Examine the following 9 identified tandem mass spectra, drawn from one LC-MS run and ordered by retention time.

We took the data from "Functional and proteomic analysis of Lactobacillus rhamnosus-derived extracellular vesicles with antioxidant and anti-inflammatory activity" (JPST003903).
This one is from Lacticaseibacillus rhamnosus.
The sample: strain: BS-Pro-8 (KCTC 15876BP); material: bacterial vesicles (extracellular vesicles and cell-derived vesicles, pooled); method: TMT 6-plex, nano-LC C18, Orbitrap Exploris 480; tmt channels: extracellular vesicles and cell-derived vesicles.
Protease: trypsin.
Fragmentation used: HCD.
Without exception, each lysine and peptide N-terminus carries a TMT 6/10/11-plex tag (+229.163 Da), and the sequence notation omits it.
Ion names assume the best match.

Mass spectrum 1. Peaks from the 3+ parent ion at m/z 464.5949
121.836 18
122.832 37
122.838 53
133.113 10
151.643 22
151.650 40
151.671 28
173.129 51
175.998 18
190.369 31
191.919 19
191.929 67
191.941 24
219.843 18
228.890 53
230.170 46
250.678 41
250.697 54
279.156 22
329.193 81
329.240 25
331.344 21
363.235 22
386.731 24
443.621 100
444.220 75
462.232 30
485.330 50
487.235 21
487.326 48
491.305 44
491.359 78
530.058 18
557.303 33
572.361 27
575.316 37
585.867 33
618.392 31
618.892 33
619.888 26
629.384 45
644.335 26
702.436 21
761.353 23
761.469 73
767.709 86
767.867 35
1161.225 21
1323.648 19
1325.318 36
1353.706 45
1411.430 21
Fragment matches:
* 230.170 = whole tag
* 279.156 = y5-H2O^2
* 329.193 = y3-H2O
* 329.240 = b1
* 444.220 = y4-H2O
* 462.232 = y4
* 485.330 = b3
* 557.303 = y5-H2O
* 572.361 = b4
* 575.316 = y5
* 629.384 = b5
* 644.335 = y6-H2O
Sequence: VVGSGTSLDTAR
Posterior probability: 0.99
Precursor mass error: +0.7 ppm
Intensity explained: 25%
Cleavages seen: 6 of 11
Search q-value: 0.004
Stretches of unproven order: V2-G3, T6-S7, D9-R12

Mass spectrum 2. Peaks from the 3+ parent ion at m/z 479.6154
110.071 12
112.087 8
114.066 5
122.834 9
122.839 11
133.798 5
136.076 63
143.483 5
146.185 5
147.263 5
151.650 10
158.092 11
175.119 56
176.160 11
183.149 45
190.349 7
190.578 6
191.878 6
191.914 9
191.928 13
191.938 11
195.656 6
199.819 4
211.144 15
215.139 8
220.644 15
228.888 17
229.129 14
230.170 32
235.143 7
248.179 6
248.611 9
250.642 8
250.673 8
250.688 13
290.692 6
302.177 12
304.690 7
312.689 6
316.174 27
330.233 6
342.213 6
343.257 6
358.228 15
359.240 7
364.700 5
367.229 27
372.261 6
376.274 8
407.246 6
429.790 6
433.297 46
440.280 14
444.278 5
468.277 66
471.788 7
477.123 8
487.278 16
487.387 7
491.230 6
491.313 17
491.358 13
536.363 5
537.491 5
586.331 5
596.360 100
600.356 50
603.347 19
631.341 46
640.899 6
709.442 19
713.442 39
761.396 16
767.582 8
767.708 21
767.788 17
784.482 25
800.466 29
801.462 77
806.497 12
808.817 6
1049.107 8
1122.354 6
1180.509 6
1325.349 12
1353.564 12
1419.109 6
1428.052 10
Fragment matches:
* 110.071 = imm(H)
* 136.076 = imm(Y)
* 230.170 = whole tag
* 316.174 = b3^2
* 364.700 = b4^2
* 376.274 = y1
* 433.297 = y2
* 440.280 = a2
* 468.277 = b2
* 596.360 = y3
* 603.347 = a3
* 631.341 = b3
* 709.442 = y4
* 806.497 = y5
Sequence: THYPIYGK
Posterior probability: 0.98
Precursor mass error: +1.0 ppm
Intensity explained: 33%
Cleavages seen: 6 of 7
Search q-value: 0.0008
Protein: Galactose-6-phosphate isomerase (lacB, A0A0E3CR49)
Stretches of unproven order: T1-H2

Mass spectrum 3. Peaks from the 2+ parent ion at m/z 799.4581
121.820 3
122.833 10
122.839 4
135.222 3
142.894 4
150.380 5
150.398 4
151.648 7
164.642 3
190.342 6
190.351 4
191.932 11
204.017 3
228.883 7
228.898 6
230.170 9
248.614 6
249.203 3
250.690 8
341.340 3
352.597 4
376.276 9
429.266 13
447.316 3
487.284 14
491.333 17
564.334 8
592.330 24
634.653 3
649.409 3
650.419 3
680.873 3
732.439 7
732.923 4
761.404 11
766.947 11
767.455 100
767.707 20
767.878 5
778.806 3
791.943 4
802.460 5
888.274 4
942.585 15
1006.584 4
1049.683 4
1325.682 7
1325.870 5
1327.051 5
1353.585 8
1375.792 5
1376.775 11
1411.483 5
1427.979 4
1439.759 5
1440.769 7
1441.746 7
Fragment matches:
* 230.170 = whole tag
* 376.276 = y1
* 429.266 = b3
* 447.316 = y2
* 564.334 = a4
* 592.330 = b4
* 649.409 = y4
* 767.455 = prec-CH4SO^2
* 802.460 = b6
* 942.585 = y7-CH4SO
* 1006.584 = y7
Sequence: GAAYPLM[+15.9949]TTAK
Posterior probability: 0.90
Precursor mass error: +4.1 ppm
Intensity explained: 40%
Cleavages seen: 6 of 10
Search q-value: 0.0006
Protein: XRE family transcriptional regulator (E6L36_09310, A0AB74IDC4)
Stretches of unproven order: G1-A3, P5-L6

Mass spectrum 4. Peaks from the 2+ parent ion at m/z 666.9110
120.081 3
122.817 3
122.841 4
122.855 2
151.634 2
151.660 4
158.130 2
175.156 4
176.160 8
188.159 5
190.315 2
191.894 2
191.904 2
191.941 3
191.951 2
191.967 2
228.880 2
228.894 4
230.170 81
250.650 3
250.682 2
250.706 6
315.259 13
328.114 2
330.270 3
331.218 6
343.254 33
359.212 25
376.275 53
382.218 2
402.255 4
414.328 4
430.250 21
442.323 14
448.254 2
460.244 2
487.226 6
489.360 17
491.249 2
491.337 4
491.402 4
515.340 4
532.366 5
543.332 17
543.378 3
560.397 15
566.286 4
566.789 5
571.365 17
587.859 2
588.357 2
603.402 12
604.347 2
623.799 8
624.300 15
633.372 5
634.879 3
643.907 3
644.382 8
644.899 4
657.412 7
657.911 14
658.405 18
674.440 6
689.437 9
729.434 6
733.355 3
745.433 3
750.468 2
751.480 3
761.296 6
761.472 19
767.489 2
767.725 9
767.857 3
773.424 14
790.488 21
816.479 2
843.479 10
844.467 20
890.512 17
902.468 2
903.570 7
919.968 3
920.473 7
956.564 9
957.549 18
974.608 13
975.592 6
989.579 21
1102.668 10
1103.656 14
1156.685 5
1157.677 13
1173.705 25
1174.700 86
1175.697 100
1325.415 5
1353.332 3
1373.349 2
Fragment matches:
* 230.170 = whole tag
* 331.218 = a1
* 359.212 = b1
* 376.275 = y1
* 402.255 = a2
* 430.250 = b2
* 489.360 = y2
* 515.340 = a3
* 543.332 = b3
* 560.397 = y3
* 644.382 = b4
* 657.911 = prec-H2O^2
* 689.437 = y4
* 745.433 = a5
* 773.424 = b5
* 790.488 = y5
* 844.467 = b6
* 903.570 = y6
* 957.549 = b7
* 974.608 = y7
Sequence: EAITEAIK
Posterior probability: 0.99
Precursor mass error: +0.6 ppm
Intensity explained: 35%
Cleavages seen: 7 of 7
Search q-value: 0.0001
Protein: UDP-N-acetylmuramyl-tripeptide synthetase (murE, A0A7Y7UI80)
Stretches of unproven order: none

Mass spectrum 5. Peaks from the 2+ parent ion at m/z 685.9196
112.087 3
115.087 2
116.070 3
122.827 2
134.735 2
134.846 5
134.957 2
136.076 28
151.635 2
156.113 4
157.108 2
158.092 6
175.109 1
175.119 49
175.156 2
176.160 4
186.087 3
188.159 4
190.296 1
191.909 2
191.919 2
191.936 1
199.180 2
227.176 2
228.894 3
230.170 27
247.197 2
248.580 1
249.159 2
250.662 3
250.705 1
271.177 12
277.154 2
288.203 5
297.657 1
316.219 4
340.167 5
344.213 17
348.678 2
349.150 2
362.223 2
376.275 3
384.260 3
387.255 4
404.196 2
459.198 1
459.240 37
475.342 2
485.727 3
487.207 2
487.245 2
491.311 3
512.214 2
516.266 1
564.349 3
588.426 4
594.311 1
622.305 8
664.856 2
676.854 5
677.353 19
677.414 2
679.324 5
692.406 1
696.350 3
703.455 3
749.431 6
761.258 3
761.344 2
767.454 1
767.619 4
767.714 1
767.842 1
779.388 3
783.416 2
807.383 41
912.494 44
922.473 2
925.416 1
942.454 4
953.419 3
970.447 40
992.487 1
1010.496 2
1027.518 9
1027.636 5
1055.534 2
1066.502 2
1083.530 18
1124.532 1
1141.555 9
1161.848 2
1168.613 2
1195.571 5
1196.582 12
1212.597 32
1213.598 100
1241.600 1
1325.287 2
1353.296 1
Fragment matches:
* 230.170 = whole tag
* 316.219 = a1
* 344.213 = b1
* 376.275 = y1
* 475.342 = y2
* 588.426 = y3
* 677.414 = prec-NH3^2
* 703.455 = y4
* 783.416 = b5
* 1027.636 = y7
Sequence: NPNIDLVK
Posterior probability: 0.90
Precursor mass error: -6.4 ppm
Intensity explained: 10%
Cleavages seen: 5 of 7
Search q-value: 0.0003
Stretches of unproven order: P2-I4
Another precursor seems to contribute: NDYGQYILR/2 at m/z 685.87, with y1 175.119, y2 288.203, b2 459.240, y4 564.349, b3 622.305, b4 679.324, y5 692.406, y6 749.431, b5 807.383, y7 912.494, b6 970.447, y8 1027.518, b7 1083.530

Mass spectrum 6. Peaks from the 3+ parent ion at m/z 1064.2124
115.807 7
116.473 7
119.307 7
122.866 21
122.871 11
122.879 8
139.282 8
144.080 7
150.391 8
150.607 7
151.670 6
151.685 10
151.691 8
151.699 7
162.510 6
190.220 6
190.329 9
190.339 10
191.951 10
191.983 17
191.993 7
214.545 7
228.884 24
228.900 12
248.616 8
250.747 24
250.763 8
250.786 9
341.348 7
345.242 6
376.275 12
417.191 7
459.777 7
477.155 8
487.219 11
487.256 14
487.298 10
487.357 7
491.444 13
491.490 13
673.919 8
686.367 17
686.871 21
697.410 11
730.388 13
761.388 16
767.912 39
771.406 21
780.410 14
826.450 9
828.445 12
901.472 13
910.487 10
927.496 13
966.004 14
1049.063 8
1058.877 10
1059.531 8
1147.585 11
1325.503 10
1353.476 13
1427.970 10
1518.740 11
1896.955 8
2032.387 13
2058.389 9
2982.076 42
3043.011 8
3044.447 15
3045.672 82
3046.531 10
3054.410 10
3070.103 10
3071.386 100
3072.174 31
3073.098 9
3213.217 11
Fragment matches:
* 376.275 = y1
* 459.777 = b4-NH3^2
* 686.367 = b8^2
* 686.871 = b8^2 M+1
* 697.410 = y4
* 771.406 = b10-H2O^2
* 780.410 = b10^2
* 826.450 = y5
* 828.445 = b11-NH3^2
* 901.472 = b12^2
* 927.496 = y6
* 1147.585 = y8
* 1518.740 = y11
Sequence: KQYGSSFDSTLEQNGYTESSFK
Posterior probability: 0.90
Precursor mass error: +2.5 ppm
Intensity explained: 16%
Cleavages seen: 9 of 21
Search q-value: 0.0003
Protein: Foldase protein PrsA (prsA, A0AAX0K1Y8)
Stretches of unproven order: K1-D8, S9-T10, Q13-N14, G15-Y16, S19-F21

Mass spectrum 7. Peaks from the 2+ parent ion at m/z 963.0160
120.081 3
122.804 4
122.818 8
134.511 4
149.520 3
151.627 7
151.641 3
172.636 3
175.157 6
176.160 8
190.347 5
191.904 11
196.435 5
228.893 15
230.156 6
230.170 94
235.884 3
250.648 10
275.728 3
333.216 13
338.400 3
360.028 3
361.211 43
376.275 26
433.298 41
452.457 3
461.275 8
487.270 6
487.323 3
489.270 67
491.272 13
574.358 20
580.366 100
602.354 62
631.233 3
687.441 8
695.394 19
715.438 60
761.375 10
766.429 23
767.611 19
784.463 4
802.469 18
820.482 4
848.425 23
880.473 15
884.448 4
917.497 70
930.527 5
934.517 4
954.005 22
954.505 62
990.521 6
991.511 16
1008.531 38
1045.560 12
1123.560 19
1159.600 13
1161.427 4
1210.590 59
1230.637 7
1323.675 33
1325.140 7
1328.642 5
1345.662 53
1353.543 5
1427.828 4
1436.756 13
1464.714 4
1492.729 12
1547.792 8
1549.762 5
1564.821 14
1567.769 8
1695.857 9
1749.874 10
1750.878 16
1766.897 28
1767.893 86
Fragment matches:
* 120.081 = imm(F)
* 230.170 = whole tag
* 333.216 = a1
* 361.211 = b1
* 376.275 = y1
* 433.298 = y2
* 461.275 = a2
* 489.270 = b2
* 574.358 = a3
* 580.366 = y3
* 602.354 = b3
* 687.441 = a4
* 695.394 = y4
* 715.438 = b4
* 766.429 = y5
* 784.463 = b5-H2O
* 802.469 = b5
* 880.473 = y6
* 917.497 = b6
* 954.005 = prec-H2O^2
* 954.505 = prec-NH3^2
* 990.521 = y7-H2O
* 991.511 = y7-NH3
* 1008.531 = y7
* 1045.560 = b7
* 1123.560 = y8
* 1159.600 = b8
* 1210.590 = y9
* 1230.637 = b9
* 1323.675 = y10
* 1328.642 = b10-NH3
* 1345.662 = b10
* 1436.756 = y11
* 1492.729 = b11
* 1547.792 = y12-NH3
* 1549.762 = b12
* 1564.821 = y12
Sequence: MQLLSDQNADFGK
Posterior probability: 0.99
Precursor mass error: +2.3 ppm
Intensity explained: 74%
Cleavages seen: 12 of 12
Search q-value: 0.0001
Stretches of unproven order: none

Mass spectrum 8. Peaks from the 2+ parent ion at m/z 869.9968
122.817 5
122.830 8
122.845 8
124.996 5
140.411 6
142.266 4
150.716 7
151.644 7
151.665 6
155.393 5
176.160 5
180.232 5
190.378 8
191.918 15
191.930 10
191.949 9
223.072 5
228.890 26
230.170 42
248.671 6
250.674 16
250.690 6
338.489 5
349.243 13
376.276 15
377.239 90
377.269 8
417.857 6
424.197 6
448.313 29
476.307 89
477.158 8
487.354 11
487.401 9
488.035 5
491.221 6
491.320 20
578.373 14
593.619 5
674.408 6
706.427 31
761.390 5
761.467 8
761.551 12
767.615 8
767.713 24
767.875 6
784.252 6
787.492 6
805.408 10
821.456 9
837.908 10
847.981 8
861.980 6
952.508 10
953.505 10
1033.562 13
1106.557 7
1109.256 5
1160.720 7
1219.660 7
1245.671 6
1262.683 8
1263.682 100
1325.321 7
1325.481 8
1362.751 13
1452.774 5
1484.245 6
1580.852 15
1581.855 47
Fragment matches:
* 230.170 = whole tag
* 349.243 = a1
* 376.276 = y1
* 377.239 = b1
* 448.313 = a2
* 476.307 = b2
* 578.373 = y3
* 674.408 = b4
* 706.427 = y4
* 787.492 = b5
* 821.456 = y5
* 1033.562 = b7
* 1245.671 = y9-H2O
* 1263.682 = y9
* 1362.751 = y10
Sequence: FVPTLMDQTTK
Posterior probability: 0.99
Precursor mass error: +2.8 ppm
Intensity explained: 49%
Cleavages seen: 8 of 10
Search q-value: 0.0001
Protein: Energy-coupling factor transporter transmembrane protein EcfT (ecfT, A0AAP8IXV3)
Stretches of unproven order: P3-T4

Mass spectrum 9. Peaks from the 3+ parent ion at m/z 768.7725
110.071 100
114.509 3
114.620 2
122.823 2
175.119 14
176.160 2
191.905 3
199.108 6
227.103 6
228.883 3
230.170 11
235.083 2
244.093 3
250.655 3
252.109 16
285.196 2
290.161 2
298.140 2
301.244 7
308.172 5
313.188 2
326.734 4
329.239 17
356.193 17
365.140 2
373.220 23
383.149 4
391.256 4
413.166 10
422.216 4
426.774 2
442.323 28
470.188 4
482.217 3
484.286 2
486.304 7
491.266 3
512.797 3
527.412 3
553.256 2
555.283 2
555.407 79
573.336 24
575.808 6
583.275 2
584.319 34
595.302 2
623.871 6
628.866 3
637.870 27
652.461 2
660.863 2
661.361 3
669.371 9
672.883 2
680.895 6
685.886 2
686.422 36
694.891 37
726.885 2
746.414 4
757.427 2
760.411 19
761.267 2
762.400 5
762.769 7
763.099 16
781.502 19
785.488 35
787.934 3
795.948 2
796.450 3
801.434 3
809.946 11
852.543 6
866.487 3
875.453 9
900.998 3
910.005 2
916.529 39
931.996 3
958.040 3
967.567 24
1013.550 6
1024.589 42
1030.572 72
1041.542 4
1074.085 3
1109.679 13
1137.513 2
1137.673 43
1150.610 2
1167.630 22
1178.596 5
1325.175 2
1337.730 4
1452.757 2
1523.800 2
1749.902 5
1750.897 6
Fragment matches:
* 110.071 = imm(H)
* 175.119 = y1
* 199.108 = internal PT
* 227.103 = internal PE
* 230.170 = whole tag
* 244.093 = internal ADG
* 252.109 = internal HN
* 298.140 = internal PEA
* 301.244 = a1
* 308.172 = internal GLH
* 329.239 = b1
* 356.193 = y3-NH3
* 373.220 = y3
* 383.149 = internal HNM
* 413.166 = internal PEAD
* 422.216 = internal GLHN
* 442.323 = b2
* 470.188 = internal PEADG
* 482.217 = internal HNMV
* 486.304 = y4
* 527.412 = a3
* 555.407 = b3
* 573.336 = y5
* 575.808 = y10-NH3^2
* 583.275 = internal PEADGL
* 584.319 = y10^2
* 628.866 = b10-H2O^2
* 637.870 = b10^2
* 652.461 = b4
* 660.863 = y12-NH3^2
* 661.361 = y12-NH3^2 M+1
* 669.371 = y12^2
* 685.886 = b11-H2O^2
* 686.422 = y6
* 694.891 = b11^2
* 726.885 = y13^2
* 760.411 = b12^2
* 762.400 = y14^2
* 762.769 = prec-H2O^3
* 763.099 = prec-NH3^3
* 781.502 = b5
* 785.488 = y7
* 801.434 = b13-NH3^2
* 809.946 = b13^2
* 852.543 = b6
* 866.487 = b14^2
* 875.453 = y16^2
* 900.998 = b15-H2O^2
* 910.005 = b15^2
* 916.529 = y8
* 931.996 = y17^2
* 958.040 = b16-NH3^2
* 967.567 = b7
* 1013.550 = y9-NH3
* 1024.589 = b8
* 1030.572 = y9
* 1109.679 = a9
* 1137.673 = b9
* 1150.610 = y10-NH3
* 1167.630 = y10
* 1337.730 = y12
* 1452.757 = y13
* 1523.800 = y14
* 1749.902 = y16
* 1750.897 = y16 M+1
Sequence: VLLPEADGLHNMVLSLPTR
Posterior probability: 0.99
Precursor mass error: +3.6 ppm
Intensity explained: 91%
Cleavages seen: 17 of 18
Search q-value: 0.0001
Stretches of unproven order: P17-T18